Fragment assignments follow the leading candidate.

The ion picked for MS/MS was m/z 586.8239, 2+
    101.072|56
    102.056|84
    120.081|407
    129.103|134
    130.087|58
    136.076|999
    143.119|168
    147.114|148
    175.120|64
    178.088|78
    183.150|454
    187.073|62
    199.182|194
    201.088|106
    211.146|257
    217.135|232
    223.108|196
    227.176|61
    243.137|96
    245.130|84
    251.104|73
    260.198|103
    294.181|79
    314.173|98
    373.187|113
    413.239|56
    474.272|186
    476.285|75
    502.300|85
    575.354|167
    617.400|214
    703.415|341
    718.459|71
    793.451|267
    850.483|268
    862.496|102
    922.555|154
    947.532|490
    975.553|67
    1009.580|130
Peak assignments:
136.076 → imm Y
120.081 → imm F
617.400 → y5
223.108 → a2
922.555 → y8
147.114 → y1
129.103 → y1-H2O
1009.580 → y9
294.181 → y2
251.104 → b2
718.459 → y6
130.087 → y1-NH3
Best match: YSGFTPILFK
Conf.: secure
Lower-ranked matches: none in contention
Calculated mass: 1171.6277 Da
Matched intensity: 38%
Bond coverage: 6 of 9
Source protein: Mitochondrial phosphate carrier protein (MIR1, P23641)
Location: 170-179
Protein's organism: Saccharomyces cerevisiae
Peptide ends: one end was not made by the enzyme
Stretches of unproven order: G3-F4, P6-L8

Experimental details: Source species: Saccharomyces cerevisiae. Sample details: material: mitochondria; genotype: wild type; method: Orbitrap Exploris 480, DDA positive mode. The protease used was trypsin. Precursors were fragmented using HCD.